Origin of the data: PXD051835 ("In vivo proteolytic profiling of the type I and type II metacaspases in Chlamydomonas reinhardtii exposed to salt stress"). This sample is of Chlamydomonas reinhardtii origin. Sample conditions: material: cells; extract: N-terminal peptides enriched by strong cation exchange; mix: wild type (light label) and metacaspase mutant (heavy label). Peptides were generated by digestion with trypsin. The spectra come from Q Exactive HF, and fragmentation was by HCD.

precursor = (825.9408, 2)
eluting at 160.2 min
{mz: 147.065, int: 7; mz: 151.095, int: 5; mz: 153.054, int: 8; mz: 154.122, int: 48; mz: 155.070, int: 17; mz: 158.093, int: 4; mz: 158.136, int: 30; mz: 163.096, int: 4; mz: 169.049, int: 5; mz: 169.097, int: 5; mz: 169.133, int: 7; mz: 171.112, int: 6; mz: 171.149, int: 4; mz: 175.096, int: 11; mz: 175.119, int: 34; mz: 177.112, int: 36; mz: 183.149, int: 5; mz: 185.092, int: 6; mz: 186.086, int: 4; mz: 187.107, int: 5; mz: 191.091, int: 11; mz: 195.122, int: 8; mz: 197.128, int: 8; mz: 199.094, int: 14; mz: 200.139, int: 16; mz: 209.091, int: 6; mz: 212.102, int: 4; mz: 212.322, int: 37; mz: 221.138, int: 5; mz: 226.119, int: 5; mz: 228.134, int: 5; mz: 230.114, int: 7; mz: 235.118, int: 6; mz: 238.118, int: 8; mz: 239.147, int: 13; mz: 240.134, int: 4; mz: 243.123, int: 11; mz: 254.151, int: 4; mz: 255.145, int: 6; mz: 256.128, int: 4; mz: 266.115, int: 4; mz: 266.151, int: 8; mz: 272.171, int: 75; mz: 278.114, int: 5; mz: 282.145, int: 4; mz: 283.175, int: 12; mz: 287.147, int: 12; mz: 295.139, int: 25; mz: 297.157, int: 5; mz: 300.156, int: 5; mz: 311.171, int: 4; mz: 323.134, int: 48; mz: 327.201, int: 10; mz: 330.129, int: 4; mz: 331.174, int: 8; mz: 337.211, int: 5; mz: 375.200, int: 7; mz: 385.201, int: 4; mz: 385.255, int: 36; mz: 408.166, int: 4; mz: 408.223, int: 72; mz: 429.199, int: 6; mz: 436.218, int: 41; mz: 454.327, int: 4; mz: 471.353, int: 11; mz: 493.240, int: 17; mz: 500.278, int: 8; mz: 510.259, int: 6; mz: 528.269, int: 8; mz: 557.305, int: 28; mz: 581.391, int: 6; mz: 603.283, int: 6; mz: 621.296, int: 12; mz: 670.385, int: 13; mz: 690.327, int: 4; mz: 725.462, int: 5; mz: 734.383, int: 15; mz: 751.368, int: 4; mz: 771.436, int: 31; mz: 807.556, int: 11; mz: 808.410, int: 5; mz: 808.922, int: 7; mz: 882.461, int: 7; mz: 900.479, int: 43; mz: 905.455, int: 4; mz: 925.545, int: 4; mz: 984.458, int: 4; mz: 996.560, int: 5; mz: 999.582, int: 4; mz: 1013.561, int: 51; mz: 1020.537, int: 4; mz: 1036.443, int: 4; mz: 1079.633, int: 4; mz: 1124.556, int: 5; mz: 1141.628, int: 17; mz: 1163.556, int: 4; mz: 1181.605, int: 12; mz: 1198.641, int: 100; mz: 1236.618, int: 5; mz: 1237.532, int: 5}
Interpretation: QPGGIGQLETLGDLPR
Match confidence: almost certain
Formula: C71H119N21O24; Calculated mass: 1649.8737 Da; Share of listed intensity explained: 48%; Backbone bonds with an ion: 12 of 15; Protein match: Protein-tyrosine sulfotransferase (CHLRE_09g390350v5, A0A2K3DDK1); Position in protein: 185-200; Precursor neutral mass: 1649.867 Da; Order not fixed by the main ion series: Q1-P2, G3-I5
Fragment matches: 158.093 y1-NH3, 171.112 internal GI, 175.119 y1, 186.086 internal GQ, 209.091 b2-NH3, 212.102 internal PGG, 226.119 b2, 228.134 internal GGI, 255.145 a3, 266.115 b3-NH3, 272.171 y2, 323.134 b4-NH3, 385.255 y3, 436.218 b5-NH3, 493.240 b6-NH3, 500.278 y4, 510.259 b6, 557.305 y5, 621.296 b7-NH3, 670.385 y6, 734.383 b8-NH3, 771.436 y7, 882.461 y8-H2O, 900.479 y8, 1013.561 y9, 1141.628 y10, 1181.605 y11-NH3, 1198.641 y11